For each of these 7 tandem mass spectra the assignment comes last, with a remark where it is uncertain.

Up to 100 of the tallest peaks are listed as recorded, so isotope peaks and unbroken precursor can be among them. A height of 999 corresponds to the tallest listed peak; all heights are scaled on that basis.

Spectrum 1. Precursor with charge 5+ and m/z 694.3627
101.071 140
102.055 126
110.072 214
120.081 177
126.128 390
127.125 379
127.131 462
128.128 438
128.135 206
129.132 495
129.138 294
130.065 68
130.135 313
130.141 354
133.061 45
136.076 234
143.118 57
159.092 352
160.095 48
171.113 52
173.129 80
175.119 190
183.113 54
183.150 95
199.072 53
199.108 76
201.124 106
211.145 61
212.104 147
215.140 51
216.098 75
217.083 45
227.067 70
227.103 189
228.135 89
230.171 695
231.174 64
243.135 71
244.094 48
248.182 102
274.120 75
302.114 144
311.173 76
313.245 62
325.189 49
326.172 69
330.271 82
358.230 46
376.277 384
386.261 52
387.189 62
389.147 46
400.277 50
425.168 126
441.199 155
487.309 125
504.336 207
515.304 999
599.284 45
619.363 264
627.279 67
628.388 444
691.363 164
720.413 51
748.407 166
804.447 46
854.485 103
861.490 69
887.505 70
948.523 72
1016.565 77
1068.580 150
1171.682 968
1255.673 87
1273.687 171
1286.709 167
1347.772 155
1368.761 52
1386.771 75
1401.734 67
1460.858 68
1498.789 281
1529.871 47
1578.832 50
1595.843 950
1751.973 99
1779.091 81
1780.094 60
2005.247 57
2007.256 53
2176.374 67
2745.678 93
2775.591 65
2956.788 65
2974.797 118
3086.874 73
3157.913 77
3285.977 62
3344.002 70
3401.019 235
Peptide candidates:
  [TMT6plex]-GLDIPEVDWIVQYDPPDDPK[TMT6plex]EYIHR (prob. 0.99)
Precursor mass error: -1.3 ppm | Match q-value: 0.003
Peak annotations:
  101.071 imm(Q)
  102.055 imm(E)
  110.072 imm(H)
  126.128 reporter
  127.125 reporter
  127.131 reporter
  128.128 reporter
  128.135 reporter
  129.132 reporter
  129.138 reporter
  130.135 reporter
  130.141 reporter
  136.076 imm(Y)
  159.092 imm(W)
  160.095 imm(W) iso1
  175.119 y1
  183.150 internal IP-28
  199.108 internal PE-28
  211.145 internal IP
  227.103 internal PE
  228.135 internal VQ
  230.171 cleaved tag
  231.174 cleaved tag iso1
  274.120 internal DW-28
  302.114 internal DW
  326.172 internal DIP
  400.277 b2
  425.168 internal DPPD
  441.199 internal PEVD
  487.309 a3
  515.304 b3
  627.279 internal PEVDW
  628.388 b4
  854.485 b6
  1068.580 b8
  1171.682 y7
  1286.709 y8
  1401.734 y9
  1498.789 y10
  1595.843 y11

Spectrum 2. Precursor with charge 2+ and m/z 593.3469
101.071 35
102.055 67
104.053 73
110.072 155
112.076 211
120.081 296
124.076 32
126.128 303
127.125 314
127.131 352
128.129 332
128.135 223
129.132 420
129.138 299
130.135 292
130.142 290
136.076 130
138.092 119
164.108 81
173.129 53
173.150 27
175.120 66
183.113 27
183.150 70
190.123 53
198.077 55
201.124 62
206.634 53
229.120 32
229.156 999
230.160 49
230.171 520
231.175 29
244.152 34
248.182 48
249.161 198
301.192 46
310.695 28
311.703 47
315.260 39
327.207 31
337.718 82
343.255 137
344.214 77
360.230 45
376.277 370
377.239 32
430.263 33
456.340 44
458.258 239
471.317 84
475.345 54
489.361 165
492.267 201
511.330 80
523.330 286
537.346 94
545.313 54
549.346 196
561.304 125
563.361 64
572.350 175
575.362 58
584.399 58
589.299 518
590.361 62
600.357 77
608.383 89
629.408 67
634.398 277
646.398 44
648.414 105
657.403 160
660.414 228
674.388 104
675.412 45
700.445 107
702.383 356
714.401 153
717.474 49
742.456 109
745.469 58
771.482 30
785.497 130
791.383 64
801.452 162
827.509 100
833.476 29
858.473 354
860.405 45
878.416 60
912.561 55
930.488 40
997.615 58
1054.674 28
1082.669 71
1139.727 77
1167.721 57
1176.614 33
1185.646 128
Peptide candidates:
  [TMT6plex]-NNMIVGVPI (prob. 0.99)
Precursor mass error: +0.2 ppm | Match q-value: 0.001
Peak annotations:
  104.053 imm(M)
  126.128 reporter
  127.125 reporter
  127.131 reporter
  128.129 reporter
  128.135 reporter
  129.132 reporter
  129.138 reporter
  130.135 reporter
  130.142 reporter
  229.156 y2
  230.160 y2 iso1
  230.171 cleaved tag
  231.175 cleaved tag iso1
  344.214 b1
  430.263 a2
  458.258 b2
  561.304 a3
  589.299 b3
  674.388 a4
  702.383 b4
  801.452 b5
  858.473 b6

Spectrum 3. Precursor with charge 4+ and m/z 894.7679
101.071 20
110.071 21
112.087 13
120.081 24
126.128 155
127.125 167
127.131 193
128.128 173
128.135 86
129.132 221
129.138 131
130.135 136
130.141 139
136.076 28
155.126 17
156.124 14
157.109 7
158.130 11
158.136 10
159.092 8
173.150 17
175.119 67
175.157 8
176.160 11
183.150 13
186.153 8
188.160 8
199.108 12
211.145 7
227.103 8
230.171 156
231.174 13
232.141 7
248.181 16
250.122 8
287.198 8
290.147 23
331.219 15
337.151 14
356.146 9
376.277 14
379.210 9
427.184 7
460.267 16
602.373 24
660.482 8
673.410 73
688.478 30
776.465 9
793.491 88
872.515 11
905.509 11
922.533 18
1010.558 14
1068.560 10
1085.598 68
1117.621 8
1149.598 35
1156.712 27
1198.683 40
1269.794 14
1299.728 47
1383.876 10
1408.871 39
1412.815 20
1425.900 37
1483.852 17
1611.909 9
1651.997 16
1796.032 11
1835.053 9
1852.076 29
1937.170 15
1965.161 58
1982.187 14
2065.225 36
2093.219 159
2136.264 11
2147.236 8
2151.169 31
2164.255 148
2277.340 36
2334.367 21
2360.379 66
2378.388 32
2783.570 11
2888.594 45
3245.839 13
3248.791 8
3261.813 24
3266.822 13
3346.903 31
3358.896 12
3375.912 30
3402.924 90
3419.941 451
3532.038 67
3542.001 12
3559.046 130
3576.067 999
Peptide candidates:
  [TMT6plex]-TK[TMT6plex]PVTGNLRPEEALQALTIYEGK[TMT6plex]FGR (prob. 0.99)
Precursor mass error: -0.5 ppm | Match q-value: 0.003
Peak annotations:
  101.071 imm(Q)
  112.087 imm(R-17)
  120.081 imm(F)
  126.128 reporter
  127.125 reporter
  127.131 reporter
  128.128 reporter
  128.135 reporter
  129.132 reporter
  129.138 reporter
  130.135 reporter
  130.141 reporter
  136.076 imm(Y)
  157.109 y1-18
  175.119 y1
  230.171 cleaved tag
  231.174 cleaved tag iso1
  232.141 y2
  331.219 b1
  356.146 internal PEE
  379.210 y3
  427.184 internal PEEA
  660.482 a2
  688.478 b2
  776.465 y5-17
  793.491 y5
  905.509 y6-17
  922.533 y6
  1085.598 y7
  1156.712 b7
  1198.683 y8
  1269.794 b8
  1299.728 y9
  1408.871 b9-17
  1412.815 y10
  1425.900 b9
  1483.852 y11
  1611.909 y12
  1651.997 b11
  1796.032 y14
  1835.053 b13-17
  1852.076 b13
  1937.170 a14
  1965.161 b14
  2065.225 a15
  2093.219 b15
  2136.264 a16
  2147.236 b16-17
  2151.169 y17
  2164.255 b16
  2277.340 b17
  2360.379 b18-18
  2378.388 b18
  2783.570 b21
  2888.594 y24
  3245.839 y25
  3576.067 p

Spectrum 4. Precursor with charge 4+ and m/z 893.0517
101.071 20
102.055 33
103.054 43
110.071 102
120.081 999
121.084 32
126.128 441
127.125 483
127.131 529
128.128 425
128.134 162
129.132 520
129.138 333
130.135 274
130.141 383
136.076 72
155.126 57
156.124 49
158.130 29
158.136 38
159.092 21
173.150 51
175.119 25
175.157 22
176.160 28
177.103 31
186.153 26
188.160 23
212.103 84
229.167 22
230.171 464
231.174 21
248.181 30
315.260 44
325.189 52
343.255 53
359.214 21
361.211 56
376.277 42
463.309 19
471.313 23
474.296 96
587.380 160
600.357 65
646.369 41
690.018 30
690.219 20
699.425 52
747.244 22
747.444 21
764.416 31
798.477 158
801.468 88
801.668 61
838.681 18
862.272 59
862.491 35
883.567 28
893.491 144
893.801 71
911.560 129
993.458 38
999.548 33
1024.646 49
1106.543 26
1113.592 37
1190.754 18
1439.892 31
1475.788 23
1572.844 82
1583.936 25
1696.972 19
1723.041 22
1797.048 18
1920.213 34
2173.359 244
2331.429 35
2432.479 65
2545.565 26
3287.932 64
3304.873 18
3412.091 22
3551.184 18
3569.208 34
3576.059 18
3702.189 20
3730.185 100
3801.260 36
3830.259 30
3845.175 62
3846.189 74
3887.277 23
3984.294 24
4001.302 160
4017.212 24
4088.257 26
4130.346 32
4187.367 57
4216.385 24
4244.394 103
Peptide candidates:
  [TMT6plex]-MLLPNILLTGTPGVGK[TMT6plex]TTLGK[TMT6plex]ELASK[TMT6plex] (prob. 0.99)
Precursor mass error: -1.0 ppm | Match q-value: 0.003
Peak annotations:
  102.055 imm(E)
  126.128 reporter
  127.125 reporter
  127.131 reporter
  128.128 reporter
  128.134 reporter
  129.132 reporter
  129.138 reporter
  130.135 reporter
  130.141 reporter
  230.171 cleaved tag
  231.174 cleaved tag iso1
  325.189 internal LPN
  361.211 b1
  376.277 y1
  463.309 y2
  474.296 b2
  587.380 b3
  798.477 b5
  883.567 a6
  911.560 b6
  1024.646 b7
  1190.754 y7
  1920.213 y12
  2173.359 y15
  2331.429 y17
  2432.479 y18
  2545.565 y19
  3569.208 p

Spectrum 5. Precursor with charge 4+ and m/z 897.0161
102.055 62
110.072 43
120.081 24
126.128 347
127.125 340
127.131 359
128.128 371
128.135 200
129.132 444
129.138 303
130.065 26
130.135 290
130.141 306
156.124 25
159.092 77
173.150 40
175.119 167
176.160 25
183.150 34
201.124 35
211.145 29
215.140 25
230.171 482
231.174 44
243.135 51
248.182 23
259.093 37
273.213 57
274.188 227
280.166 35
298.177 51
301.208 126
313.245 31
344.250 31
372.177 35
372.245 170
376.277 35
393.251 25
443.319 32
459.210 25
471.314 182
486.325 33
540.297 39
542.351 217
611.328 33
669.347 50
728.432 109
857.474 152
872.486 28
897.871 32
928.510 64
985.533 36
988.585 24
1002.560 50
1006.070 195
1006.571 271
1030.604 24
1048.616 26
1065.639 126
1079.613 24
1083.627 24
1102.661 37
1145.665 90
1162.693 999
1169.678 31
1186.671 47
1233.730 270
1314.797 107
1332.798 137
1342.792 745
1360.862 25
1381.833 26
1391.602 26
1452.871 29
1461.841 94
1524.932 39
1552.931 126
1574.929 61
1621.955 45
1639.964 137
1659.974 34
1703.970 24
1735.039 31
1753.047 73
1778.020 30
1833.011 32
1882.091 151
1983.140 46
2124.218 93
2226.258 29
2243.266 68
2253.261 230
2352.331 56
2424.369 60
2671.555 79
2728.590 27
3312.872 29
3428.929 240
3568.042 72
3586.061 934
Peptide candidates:
  [TMT6plex]-AAVAWEAGK[TMT6plex]PLSIEEIEVAPPK[TMT6plex]AHEVR (prob. 0.99)
Precursor mass error: +0.5 ppm | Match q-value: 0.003
Peak annotations:
  102.055 imm(E)
  110.072 imm(H)
  126.128 reporter
  127.125 reporter
  127.131 reporter
  128.128 reporter
  128.135 reporter
  129.132 reporter
  129.138 reporter
  130.135 reporter
  130.141 reporter
  159.092 imm(W)
  175.119 y1
  183.150 internal PL-28
  201.124 internal LS
  211.145 internal PL
  215.140 internal IE-28
  230.171 cleaved tag
  231.174 cleaved tag iso1
  243.135 internal IE
  259.093 internal EE
  273.213 a1
  274.188 y2
  280.166 internal PLS-18
  298.177 internal PLS
  301.208 b1
  344.250 a2
  372.177 internal IEE
  372.245 b2
  443.319 a3
  459.210 internal SIEE
  471.314 b3
  486.325 internal AGK[TMT6plex]
  542.351 b4
  611.328 y5
  669.347 internal PLSIEE
  728.432 b5
  857.474 b6
  928.510 b7
  985.533 b8
  1006.070 b15^2
  1006.571 b15^2 iso1
  1048.616 y7-17
  1065.639 y7
  1145.665 y8-17
  1162.693 y8
  1233.730 y9
  1314.797 y10-18
  1332.798 y10
  1342.792 b9
  1461.841 y11
  1524.932 a11
  1552.931 b11
  1574.929 y12
  1621.955 b12-18
  1639.964 b12
  1703.970 y13
  1735.039 b13-18
  1753.047 b13
  1833.011 y14
  1882.091 b14
  2124.218 b16
  2226.258 y18-17
  2243.266 y18
  2253.261 b17
  2352.331 b18
  2728.590 y21

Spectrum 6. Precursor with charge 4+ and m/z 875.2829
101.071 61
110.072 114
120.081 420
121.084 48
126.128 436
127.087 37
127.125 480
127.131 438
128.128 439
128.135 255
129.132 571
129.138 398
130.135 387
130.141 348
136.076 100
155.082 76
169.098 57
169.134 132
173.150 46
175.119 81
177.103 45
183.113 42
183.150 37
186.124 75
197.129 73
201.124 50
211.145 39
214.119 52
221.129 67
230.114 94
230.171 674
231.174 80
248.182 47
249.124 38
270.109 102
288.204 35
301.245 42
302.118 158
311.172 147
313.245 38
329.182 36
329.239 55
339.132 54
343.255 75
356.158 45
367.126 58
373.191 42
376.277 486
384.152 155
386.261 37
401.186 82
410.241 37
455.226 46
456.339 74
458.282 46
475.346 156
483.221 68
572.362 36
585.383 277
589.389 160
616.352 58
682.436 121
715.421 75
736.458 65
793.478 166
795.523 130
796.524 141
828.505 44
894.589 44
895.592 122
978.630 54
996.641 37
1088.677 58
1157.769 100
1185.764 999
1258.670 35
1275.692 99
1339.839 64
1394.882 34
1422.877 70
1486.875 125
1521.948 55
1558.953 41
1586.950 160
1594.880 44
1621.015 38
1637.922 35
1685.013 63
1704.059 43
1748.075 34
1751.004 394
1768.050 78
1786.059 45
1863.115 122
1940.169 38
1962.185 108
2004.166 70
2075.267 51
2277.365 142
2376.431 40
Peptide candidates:
  [TMT6plex]-LLEPLVTQVTTLVNTNSK[TMT6plex]GPSNK[TMT6plex]K[TMT6plex] (prob. 0.90)
Precursor mass error: +0.6 ppm | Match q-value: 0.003
Peak annotations:
  101.071 imm(Q)
  126.128 reporter
  127.125 reporter
  127.131 reporter
  128.128 reporter
  128.135 reporter
  129.132 reporter
  129.138 reporter
  130.135 reporter
  130.141 reporter
  230.171 cleaved tag
  231.174 cleaved tag iso1
  343.255 b1
  376.277 y1
  456.339 b2
  585.383 b3
  682.436 b4
  795.523 b5
  894.589 b6
  1088.677 y6
  1748.075 y10

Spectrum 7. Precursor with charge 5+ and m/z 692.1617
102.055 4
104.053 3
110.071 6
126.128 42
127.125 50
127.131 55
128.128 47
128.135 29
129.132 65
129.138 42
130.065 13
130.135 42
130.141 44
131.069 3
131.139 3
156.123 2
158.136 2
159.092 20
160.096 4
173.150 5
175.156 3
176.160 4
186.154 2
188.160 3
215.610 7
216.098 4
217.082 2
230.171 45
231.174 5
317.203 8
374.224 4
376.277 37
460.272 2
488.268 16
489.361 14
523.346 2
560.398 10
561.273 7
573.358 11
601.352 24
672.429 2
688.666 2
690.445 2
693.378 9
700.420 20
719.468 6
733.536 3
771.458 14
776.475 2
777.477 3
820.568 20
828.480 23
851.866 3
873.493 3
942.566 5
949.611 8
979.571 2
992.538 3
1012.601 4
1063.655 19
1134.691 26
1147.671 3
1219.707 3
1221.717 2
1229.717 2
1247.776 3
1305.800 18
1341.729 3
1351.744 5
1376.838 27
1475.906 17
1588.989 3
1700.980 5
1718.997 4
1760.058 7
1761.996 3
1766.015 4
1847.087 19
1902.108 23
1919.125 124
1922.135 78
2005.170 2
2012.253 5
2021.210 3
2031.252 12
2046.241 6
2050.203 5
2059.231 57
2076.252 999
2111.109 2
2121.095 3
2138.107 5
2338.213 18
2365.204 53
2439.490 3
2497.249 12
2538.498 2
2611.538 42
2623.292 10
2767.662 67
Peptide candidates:
  [TMT6plex]-TDDVHAK[TMT6plex]DNTRPGANSPEMWSEAIK[TMT6plex] (prob. 0.60)
Peak annotations:
  102.055 imm(E)
  104.053 imm(M)
  110.071 imm(H)
  126.128 reporter
  127.125 reporter
  127.131 reporter
  128.128 reporter
  128.135 reporter
  129.132 reporter
  129.138 reporter
  130.135 reporter
  130.141 reporter
  131.139 reporter
  159.092 imm(W)
  160.096 imm(W) iso1
  230.171 cleaved tag
  231.174 cleaved tag iso1
  376.277 y1
  489.361 y2
  560.398 y3
  561.273 b3
  776.475 y5
  2121.095 b16-17
  2138.107 b16

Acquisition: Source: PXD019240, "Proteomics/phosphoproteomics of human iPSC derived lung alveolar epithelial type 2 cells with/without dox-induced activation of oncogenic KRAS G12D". The sample derives from Homo sapiens. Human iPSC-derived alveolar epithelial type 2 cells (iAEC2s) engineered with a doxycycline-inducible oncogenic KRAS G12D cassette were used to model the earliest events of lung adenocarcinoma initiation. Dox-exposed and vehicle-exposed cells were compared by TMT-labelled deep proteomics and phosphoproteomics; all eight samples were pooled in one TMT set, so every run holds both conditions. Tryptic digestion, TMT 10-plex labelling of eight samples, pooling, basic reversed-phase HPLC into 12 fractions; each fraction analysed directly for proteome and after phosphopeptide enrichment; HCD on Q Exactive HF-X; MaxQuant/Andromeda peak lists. The proteins underwent trypsin digestion. Measurements were performed with Q Exactive HF-X as the instrument. The peak lists were processed by MaxQuant, which moves fragments of known charge to their 1+ m/z.